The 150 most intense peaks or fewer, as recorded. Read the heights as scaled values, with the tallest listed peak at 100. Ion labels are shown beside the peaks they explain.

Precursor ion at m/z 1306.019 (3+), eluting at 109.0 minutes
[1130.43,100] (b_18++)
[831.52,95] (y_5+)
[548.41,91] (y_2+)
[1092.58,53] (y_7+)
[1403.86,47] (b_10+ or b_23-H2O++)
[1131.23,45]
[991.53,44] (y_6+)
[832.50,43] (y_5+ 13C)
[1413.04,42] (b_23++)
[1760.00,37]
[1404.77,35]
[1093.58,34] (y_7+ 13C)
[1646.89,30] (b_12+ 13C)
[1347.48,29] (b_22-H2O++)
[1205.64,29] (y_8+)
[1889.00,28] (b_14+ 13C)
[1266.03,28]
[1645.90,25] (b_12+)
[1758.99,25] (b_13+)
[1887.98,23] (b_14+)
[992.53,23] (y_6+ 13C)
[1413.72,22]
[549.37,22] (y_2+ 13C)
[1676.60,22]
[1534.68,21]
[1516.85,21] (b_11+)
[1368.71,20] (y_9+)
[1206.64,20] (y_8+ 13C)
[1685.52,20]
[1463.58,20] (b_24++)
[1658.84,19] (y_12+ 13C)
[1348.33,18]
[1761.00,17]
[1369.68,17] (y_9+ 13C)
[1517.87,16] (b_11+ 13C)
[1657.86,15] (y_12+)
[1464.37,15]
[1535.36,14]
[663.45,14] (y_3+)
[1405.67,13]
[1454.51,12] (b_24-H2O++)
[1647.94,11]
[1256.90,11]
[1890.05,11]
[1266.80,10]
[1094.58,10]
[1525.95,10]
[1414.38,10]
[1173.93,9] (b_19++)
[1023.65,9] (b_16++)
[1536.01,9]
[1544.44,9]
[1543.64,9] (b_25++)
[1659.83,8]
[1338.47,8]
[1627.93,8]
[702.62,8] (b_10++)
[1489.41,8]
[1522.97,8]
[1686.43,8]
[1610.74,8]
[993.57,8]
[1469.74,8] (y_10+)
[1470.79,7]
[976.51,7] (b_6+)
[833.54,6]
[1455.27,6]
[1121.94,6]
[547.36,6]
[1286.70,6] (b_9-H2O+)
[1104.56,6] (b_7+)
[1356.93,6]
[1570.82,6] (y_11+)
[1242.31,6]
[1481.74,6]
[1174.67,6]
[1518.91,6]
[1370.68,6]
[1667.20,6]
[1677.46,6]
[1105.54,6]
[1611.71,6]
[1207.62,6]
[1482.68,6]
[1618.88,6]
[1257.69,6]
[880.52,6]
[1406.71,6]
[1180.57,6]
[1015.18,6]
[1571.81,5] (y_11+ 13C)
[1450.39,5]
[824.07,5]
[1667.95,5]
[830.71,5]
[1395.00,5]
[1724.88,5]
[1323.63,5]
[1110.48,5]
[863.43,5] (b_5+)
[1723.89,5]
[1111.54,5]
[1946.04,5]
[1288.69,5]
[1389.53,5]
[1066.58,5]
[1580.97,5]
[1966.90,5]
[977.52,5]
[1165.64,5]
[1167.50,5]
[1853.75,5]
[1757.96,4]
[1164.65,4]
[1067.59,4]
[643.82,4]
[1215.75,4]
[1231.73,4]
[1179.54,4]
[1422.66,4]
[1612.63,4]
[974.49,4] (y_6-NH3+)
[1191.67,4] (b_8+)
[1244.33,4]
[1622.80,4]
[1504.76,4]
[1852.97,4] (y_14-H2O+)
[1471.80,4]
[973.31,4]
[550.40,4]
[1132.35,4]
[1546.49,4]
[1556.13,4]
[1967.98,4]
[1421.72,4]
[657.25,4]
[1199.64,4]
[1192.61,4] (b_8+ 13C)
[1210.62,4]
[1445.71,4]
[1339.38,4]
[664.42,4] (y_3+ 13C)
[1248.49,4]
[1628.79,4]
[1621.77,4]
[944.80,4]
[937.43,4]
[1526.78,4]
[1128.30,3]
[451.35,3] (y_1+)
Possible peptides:
- [TMTpro]-ITDNDIQSLVLEIEGTNVSTTYITC[Carbamidomethyl]PADPK[TMTpro] (99%)
Calculated mass: 3915.0320 Da
Bond coverage: 21 of 29
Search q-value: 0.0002
Protein's organism: Homo sapiens

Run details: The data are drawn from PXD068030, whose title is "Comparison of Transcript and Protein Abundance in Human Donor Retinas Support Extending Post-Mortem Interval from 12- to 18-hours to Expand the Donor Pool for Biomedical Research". The sample was sourced from Homo sapiens. Sample conditions: material: retina (macular punch inferior to fovea); mixed in multiplex: post-mortem interval 12 h and 18 h, 7 donors; fraction: high pH fraction 27% acetonitrile. Protease: trypsin. Spectra were recorded on Orbitrap Eclipse using CID fragmentation. The fragment scans are low resolution (about ±0.5 m/z).